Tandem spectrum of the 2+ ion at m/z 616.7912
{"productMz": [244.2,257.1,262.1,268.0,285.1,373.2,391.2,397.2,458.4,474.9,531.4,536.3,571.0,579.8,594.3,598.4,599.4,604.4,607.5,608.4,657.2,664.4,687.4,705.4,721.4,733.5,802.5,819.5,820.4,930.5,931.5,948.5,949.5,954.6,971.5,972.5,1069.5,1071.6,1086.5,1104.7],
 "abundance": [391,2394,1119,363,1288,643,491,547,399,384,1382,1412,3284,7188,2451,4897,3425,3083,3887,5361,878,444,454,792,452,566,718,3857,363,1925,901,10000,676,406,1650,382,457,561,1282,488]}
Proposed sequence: (cam)-NLENEGKEDK, probability 0.75; other, probability 0.25
Precursor neutral mass: 1231.568 Da
What each peak is:
y2-H2O+ 244.2
a2+ 257.1
y2+ 262.1
b2+ 285.1
y3-H2O+ 373.2
y3+ 391.2
b3-NH3+ 397.2
y8++ 474.9
y9++ 531.4
parent-H2O++ 607.5
b5+ 657.2
y6-H2O+ 687.4
y6+ 705.4
y7-NH3+ 802.5
y7+ 819.5
y7+ isotope 820.4
y8-H2O+ 930.5
y8-H2O+ isotope 931.5
y8+ 948.5
y8+ isotope 949.5
b8-NH3+ 954.6
b8+ 971.5
b8+ isotope 972.5
b9-NH3+ 1069.5
b9+ 1086.5

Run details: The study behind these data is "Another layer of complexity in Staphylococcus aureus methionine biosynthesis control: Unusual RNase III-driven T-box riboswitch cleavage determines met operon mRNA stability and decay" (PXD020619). The sample originates from Staphylococcus aureus subsp. aureus str. Newman. Recorded for this sample: strain: Newman; material: cells; medium: chemically defined medium without methionine; treatment: methionine addition after methionine deprivation; dose: 10 mM methionine. Digested with trypsin. Fragment masses are of low resolution, good to about 0.5 m/z.